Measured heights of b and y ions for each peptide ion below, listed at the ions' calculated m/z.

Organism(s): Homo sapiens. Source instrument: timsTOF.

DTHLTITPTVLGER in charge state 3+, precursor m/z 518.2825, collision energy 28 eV
304.16 69 y_2
354.14 65 b_3
361.18 64 y_3
386.22 31 y_7 2+
467.22 100 b_4
474.27 57 y_4
568.27 99 b_5
573.34 50 y_5
625.34 49 b_12 2+
674.38 41 y_6
771.44 60 y_7
782.40 65 b_7
872.48 9 y_8

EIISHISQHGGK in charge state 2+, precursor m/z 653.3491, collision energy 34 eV
204.13 59 y_2
243.13 37 b_2
356.22 63 b_3
398.21 54 y_4
526.27 89 y_5
580.31 77 b_5
613.31 53 y_6
693.39 25 b_6
726.39 88 y_7
863.45 49 y_8
908.48 100 b_8
950.48 43 y_9
1063.56 66 y_10

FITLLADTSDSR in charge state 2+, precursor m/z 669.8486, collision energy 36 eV
261.16 20 b_2
262.15 43 y_2
362.21 46 b_3
464.21 36 y_4
475.29 29 b_4
565.26 44 y_5
588.38 16 b_5
680.28 100 y_6
751.32 38 y_7
864.41 26 y_8
977.49 27 y_9
1078.54 10 y_10

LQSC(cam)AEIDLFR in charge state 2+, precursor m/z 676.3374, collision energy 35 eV
435.27 53 y_3
489.21 33 b_4
550.30 57 y_4
663.38 30 y_5
792.43 100 y_6
863.46 72 y_7
1023.49 9 y_8
1110.52 85 y_9

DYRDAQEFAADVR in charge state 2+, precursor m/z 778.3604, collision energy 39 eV
274.19 93 y_2
435.20 51 b_3
531.29 93 y_5
550.23 53 b_4
621.26 57 b_5
678.36 61 y_6
749.32 53 b_6
807.40 31 y_7
1006.50 92 y_9
1096.47 100 b_9
1282.53 10 b_11

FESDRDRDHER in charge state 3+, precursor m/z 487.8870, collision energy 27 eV
277.12 27 b_2
304.16 72 y_2
356.68 70 y_5 2+
414.19 100 y_6 2+
441.22 54 y_3
453.71 48 b_7 2+
511.22 96 b_8 2+
556.25 23 y_4
579.75 55 b_9 2+
593.27 98 y_9 2+
635.28 73 b_5
644.27 53 b_10 2+
657.79 20 y_10 2+
712.35 9 y_5
750.31 70 b_6

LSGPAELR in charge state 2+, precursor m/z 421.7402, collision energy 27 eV
288.20 22 y_2
417.25 30 y_3
488.28 42 y_4
585.34 59 y_5
642.36 63 y_6
729.39 100 y_7